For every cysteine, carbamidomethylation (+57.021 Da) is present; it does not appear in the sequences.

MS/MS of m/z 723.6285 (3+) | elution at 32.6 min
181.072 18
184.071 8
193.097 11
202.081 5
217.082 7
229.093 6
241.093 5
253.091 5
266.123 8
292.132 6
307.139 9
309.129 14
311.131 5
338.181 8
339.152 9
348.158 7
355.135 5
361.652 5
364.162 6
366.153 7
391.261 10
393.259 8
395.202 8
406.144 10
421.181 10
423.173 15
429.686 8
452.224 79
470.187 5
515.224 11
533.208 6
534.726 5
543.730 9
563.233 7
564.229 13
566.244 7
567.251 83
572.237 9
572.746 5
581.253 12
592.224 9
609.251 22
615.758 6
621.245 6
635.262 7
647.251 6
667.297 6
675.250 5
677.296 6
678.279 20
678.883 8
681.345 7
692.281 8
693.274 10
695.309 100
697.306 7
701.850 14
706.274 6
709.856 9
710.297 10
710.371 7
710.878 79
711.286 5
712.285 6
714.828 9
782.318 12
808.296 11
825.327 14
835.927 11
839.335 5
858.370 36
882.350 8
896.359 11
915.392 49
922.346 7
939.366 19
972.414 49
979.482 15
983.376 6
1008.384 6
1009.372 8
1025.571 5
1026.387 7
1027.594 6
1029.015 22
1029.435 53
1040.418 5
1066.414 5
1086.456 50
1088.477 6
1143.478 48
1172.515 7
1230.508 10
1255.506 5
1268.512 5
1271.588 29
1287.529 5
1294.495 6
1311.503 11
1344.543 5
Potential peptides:
1. (carb)-HQGGWTDGGSGGGGGYQDGGYR (prob. 99%)
Precursor mass error: -2.6 ppm
Organism: Homo sapiens
Neutral mass: 2167.864 Da
Order not shown by the fragments: Y21-R22
Interpreted peaks: 181.07 (b1), 184.07 (int(GGS-H2O)), 202.08 (int(GGS)), 217.08 (int(TD)), 229.09 (int(GGGG)), 309.13 (b2), 338.18 (y2), 339.15 (y6-H2O++), 348.16 (y6++), 366.15 (b3), 395.20 (y3), 406.14 (b4-NH3), 423.17 (b4), 429.69 (y7++), 452.22 (y4), 470.19 (b9++), 515.22 (y10++), 533.21 (b11-H2O++), 534.73 (y11-H2O++), 543.73 (y11++), 563.23 (y12-H2O++), 567.25 (y5), 572.24 (y12++), 581.25 (a5), 592.22 (b5-NH3), 609.25 (b5), 615.76 (y13++), 635.26 (y14-H2O++), 647.25 (b15-H2O++), 677.30 (y6-H2O), 678.28 (y6-NH3), 692.28 (b6-H2O), 693.27 (b6-NH3), 695.31 (y6), 710.30 (b6), 808.30 (b7-NH3), 825.33 (b7), 858.37 (y7), 882.35 (b8), 915.39 (y8), 922.35 (b9-NH3), 939.37 (b9), 972.41 (y9), 1008.38 (b10-H2O), 1009.37 (b10-NH3), 1029.44 (y10), 1086.46 (y11), 1143.48 (y12), 1230.51 (y13), 1287.53 (y14), 1311.50 (b15), 1344.54 (y15)

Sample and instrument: In terms of species, the sample is from Homo sapiens. Sample details: strain: BT-474; material: cultured breast cancer cells; extract: full proteome, hydrophilic strong anion exchange fractionation; fraction: 19. The proteins underwent trypsin digestion. The peptide ions were fragmented by HCD.